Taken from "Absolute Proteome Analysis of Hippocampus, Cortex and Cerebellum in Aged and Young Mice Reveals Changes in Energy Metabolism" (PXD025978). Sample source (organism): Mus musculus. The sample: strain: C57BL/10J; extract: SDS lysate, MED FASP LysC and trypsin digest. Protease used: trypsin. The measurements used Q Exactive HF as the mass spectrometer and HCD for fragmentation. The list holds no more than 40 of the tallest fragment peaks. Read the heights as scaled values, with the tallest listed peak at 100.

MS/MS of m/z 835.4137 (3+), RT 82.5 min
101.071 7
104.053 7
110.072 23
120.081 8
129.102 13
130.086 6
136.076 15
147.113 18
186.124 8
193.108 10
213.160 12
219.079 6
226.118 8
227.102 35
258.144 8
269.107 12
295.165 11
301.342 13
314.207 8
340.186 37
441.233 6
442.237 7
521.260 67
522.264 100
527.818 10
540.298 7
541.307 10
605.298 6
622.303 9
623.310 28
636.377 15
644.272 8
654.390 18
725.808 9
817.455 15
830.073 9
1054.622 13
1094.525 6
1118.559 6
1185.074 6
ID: HMTPDRAFEDSYPQLQSIIQK
Posterior probability: 60%
Runners-up: something unlisted, probability 40%
Marked peaks: 147.113: y(1); 1054.622: y(9); 527.818: y(9)²⁺; 1118.559: y(19)²⁺; 269.107: b(2); 644.272: b(11)²⁺; 725.808: b(12)²⁺; 129.102: y(1)-H2O; 130.086: y(1)-NH3; 258.144: y(2)-NH3; 314.207: internal-SII; 101.071: imm. Q; 104.053: imm. M; 110.072: imm. H; 120.081: imm. F; 136.076: imm. Y